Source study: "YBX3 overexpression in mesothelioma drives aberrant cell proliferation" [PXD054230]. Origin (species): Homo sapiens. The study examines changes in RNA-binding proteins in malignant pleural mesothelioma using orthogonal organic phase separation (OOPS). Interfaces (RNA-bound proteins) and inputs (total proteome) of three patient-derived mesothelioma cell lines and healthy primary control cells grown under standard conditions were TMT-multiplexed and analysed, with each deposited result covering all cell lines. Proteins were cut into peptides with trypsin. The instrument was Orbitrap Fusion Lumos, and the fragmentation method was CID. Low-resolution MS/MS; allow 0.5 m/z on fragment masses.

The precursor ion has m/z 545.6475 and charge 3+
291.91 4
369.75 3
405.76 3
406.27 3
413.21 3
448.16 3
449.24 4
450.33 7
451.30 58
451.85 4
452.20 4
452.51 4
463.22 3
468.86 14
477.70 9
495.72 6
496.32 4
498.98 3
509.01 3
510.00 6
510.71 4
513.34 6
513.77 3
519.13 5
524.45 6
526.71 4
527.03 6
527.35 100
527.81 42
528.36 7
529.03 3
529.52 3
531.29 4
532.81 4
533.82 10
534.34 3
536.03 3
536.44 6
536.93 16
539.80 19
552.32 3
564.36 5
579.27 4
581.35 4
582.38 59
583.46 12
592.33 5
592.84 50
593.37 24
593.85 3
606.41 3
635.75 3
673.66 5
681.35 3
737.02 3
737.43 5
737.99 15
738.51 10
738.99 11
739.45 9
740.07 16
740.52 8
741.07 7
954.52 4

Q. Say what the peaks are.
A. [(527.35, "b8 2+"), (582.38, "y2"), (451.30, "y1"), (592.84, "b9 2+"), (539.80, "precursor-H2O 3+"), (468.86, "b7-H2O 2+"), (583.46, "y2 isotope"), (738.51, "y4"), (477.70, "b7 2+"), (954.52, "b7"), (606.41, "b3"), (681.35, "y3")]

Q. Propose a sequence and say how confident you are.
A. [+304.2071]-AMVGFSGVMK[+304.2071]
Conf.: 99%